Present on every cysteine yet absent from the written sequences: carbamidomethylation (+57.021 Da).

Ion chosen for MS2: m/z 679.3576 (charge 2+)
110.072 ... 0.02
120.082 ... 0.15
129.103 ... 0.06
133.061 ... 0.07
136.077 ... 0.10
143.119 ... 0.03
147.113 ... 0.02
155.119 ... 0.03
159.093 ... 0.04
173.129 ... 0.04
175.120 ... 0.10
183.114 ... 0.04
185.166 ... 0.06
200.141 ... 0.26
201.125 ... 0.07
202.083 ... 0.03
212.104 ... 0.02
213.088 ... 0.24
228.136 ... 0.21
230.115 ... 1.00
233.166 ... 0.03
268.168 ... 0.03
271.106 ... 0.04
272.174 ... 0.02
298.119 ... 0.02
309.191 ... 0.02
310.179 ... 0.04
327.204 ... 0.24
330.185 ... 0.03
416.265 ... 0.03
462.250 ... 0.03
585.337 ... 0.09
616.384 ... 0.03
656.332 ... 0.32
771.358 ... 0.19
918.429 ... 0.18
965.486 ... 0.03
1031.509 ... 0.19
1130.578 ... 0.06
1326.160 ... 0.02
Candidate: NLVLFN(+0.98)GHWTR, probability 99%
Bonds covered: 7 of 10
Protein match: Calpain-8 (CAPN8, A6NHC0)
Measured neutral mass: 1356.701 Da
Fragment annotation:
m/z 656.332: y5
m/z 200.141: a2
m/z 327.204: b3
m/z 228.136: b2
m/z 771.358: y6
m/z 1031.509: y8
m/z 918.429: y7
m/z 120.082: immonium F
m/z 175.120: y1
m/z 1130.578: y9
m/z 159.093: immonium W
m/z 310.179: b3-NH3
m/z 462.250: y3
m/z 309.191: b3-H2O
m/z 110.072: immonium H

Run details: The sample is from Homo sapiens. These are HCD spectra.